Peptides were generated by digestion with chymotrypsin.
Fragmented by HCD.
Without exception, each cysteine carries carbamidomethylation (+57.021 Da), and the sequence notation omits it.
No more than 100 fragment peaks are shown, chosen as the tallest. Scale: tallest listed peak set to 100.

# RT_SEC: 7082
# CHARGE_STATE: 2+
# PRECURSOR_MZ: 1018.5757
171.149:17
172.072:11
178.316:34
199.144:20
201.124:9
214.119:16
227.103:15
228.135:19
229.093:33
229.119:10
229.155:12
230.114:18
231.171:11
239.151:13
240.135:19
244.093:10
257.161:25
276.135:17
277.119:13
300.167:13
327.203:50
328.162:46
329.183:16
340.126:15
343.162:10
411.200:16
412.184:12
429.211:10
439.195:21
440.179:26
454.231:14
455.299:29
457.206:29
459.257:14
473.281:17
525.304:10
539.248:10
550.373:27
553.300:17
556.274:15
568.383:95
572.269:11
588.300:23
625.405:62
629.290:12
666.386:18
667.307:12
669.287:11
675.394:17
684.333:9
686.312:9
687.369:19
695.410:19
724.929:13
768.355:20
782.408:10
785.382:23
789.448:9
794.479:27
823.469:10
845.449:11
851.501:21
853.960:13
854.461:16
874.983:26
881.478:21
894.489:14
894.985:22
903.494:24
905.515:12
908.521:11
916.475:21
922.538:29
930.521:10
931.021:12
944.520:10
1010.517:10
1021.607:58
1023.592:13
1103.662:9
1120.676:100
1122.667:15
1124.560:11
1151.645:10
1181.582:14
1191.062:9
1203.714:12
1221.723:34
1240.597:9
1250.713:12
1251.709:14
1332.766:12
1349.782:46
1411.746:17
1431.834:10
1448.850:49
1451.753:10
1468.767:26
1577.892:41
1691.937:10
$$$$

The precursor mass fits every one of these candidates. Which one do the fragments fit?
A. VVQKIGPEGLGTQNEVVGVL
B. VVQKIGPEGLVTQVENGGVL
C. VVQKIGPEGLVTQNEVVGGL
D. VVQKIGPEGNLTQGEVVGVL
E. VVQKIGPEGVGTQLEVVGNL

B fits best.

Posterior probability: 99%
Peak identities: y2 231.171 | y5 459.257 | y6 588.300 | y7 687.369 | y9 916.475 | y14 1411.746 | y15 1468.767 | b2 199.144 | b3 327.203 | b4 455.299 | b5 568.383 | b6 625.405 | b8 851.501 | b9 908.521 | b10 1021.607 | b11 1120.676 | b12 1221.723 | b13 1349.782 | b13^2+ 675.394 | b14 1448.850 | b14^2+ 724.929 | b15 1577.892 | b15^2+ 789.448 | b16 1691.937 | b17^2+ 874.983 | b18^2+ 903.494 | y15-NH3 1451.753 | b5-H2O 550.373 | b12-H2O 1203.714 | b13-NH3 1332.766 | b13-H2O^2+ 666.386 | b14-NH3 1431.834 | b18-H2O^2+ 894.489 | b18-NH3^2+ 894.985 | b19-NH3^2+ 944.520 | a2 171.149 | int NG 172.072 | int VT 201.124 | int GGV 214.119 | int PE 227.103 | int VQ 228.135 | int NGG 229.093 | int VE 229.119 | int TQ 230.114 | int EN 244.093 | int QK 257.161 | int NGGV 328.162 | int VTQ 329.183 | int VEN 343.162